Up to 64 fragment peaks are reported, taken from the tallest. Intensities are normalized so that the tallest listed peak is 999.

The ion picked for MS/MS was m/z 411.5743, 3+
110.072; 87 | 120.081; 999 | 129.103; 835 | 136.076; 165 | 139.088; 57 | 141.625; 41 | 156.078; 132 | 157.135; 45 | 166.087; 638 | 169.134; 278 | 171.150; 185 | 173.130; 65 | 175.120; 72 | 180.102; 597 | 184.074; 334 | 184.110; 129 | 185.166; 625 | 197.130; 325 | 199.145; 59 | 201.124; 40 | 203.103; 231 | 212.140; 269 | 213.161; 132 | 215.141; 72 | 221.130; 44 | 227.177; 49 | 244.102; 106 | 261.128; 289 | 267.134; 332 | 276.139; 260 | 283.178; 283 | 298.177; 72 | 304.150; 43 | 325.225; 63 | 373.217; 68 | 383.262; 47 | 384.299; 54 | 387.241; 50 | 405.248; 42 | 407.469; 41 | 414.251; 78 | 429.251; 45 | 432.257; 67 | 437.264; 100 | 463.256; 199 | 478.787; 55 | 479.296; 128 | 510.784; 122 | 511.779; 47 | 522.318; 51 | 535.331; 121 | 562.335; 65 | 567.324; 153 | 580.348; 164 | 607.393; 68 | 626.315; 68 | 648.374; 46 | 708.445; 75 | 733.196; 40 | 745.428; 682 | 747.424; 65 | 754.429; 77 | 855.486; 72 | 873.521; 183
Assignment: VLM(+15.99)KPGKPVTF (99%)
Formula: C58H97N13O14S
Bond coverage: 8 of 10
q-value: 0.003
Residues the ladder does not order: G6-K7, P8-V9
Ions assigned: 120.08 immonium F, 745.43 y7, 166.09 y1, 185.17 a2, 267.13 y2, 283.18 internal-KPG, 463.26 y4, 873.52 y8, 580.35 internal-PGKPVT, 567.32 y10 2+, 213.16 b2, 479.30 internal-PGKPV, 510.78 y9 2+, 437.26 y8 2+, 298.18 internal-PVT, 373.22 y7 2+, 325.23 internal-KPV, 648.37 y6

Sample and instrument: Origin (species): Marchantia polymorpha. enzyme=trypsin. Precursors were fragmented using HCD; instrument: Q Exactive.